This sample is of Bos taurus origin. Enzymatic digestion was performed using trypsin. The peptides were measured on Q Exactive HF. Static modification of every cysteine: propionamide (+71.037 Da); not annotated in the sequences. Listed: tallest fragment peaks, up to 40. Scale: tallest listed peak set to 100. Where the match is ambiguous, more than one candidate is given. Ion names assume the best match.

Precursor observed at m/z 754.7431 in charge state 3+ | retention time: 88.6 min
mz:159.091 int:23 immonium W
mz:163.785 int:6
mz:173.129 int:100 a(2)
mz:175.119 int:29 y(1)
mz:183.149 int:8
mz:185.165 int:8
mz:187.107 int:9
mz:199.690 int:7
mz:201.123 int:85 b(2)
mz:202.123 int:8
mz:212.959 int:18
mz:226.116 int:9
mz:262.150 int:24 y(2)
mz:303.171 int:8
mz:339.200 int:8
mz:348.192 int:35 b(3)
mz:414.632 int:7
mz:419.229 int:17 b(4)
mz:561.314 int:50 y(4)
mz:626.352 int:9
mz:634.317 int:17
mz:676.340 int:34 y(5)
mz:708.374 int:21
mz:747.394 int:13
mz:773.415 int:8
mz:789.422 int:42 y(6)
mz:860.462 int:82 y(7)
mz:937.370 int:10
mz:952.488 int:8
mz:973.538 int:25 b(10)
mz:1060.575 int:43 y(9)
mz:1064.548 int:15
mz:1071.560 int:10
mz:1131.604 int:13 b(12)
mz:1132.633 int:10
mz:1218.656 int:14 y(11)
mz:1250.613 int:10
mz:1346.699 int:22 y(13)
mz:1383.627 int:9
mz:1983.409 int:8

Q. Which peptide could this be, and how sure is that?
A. TVFAPLSSLGASASLALDWLSR
ID confidence: 99%

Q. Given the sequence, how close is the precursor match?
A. The calculated m/z comes out at 754.7425, for an error of +0.8 ppm.